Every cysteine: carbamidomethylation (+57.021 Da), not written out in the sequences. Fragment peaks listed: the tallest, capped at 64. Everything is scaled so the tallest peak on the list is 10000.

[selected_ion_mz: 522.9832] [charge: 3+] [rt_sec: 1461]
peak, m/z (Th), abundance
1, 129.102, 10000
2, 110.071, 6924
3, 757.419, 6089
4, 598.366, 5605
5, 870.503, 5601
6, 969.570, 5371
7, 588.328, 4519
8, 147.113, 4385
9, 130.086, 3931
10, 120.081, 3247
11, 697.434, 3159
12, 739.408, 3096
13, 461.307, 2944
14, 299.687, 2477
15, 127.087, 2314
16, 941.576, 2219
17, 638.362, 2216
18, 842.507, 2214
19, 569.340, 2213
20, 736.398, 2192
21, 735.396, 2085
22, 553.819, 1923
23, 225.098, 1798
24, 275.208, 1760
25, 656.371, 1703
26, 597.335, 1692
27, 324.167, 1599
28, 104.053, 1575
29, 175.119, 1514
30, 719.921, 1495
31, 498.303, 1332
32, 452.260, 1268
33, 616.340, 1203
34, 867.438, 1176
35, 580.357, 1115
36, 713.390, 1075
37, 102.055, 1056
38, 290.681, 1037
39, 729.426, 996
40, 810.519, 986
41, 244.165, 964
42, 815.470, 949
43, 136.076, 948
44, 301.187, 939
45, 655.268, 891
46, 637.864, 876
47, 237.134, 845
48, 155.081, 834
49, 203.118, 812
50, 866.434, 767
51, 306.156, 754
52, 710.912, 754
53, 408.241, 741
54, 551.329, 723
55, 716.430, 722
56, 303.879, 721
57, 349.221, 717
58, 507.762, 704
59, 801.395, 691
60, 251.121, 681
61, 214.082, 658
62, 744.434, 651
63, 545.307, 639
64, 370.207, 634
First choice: DRLLASTLVHSVKK
Assignment confidence: 0.99
Modifications: none
Chemical formula: C69H123N21O20
Theoretical neutral mass: 1565.9253 Da
Error: +1.6 ppm
Share of listed intensity explained: 75%
Bond coverage: 10 of 13
From protein: Bcl-2-associated transcription factor 1 (BCLAF1, Q9NYF8)
Protein positions: 568-581
Protein's organism: Homo sapiens
Labelled peaks: y1-H2O 129.10 | H immonium 110.07 | b7 757.42 | y5 598.37 | b8 870.50 | b9 969.57 | b11-H2O 2+ 588.33 | y1 147.11 | y1-NH3 130.09 | y6 697.43 | b7-H2O 739.41 | y4 461.31 | y5 2+ 299.69 | a9 941.58 | b6-H2O 638.36 | a8 842.51 | b5 569.34 | b10 2+ 553.82 | internal HS 225.10 | y2 275.21 | b6 656.37 | b11 2+ 597.34 | internal VHS 324.17 | b4 498.30 | internal HSVK 452.26 | y5-H2O 580.36 | y5-H2O 2+ 290.68 | a7 729.43 | y7 810.52 | b12-H2O 2+ 637.86 | internal VH 237.13 | internal VHS-H2O 306.16 | b13 2+ 710.91 | b5-H2O 551.33 | y6 2+ 349.22 | b10-NH3 2+ 545.31 | b7-H2O 2+ 370.21

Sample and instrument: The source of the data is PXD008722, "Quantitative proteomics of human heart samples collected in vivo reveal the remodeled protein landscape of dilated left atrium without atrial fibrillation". Source species: Homo sapiens. The sample: material: right atrium biopsy; clinical group: mitral valve regurgitation; fraction: 5. The proteins had been digested by trypsin. Acquisition: HCD on Q Exactive.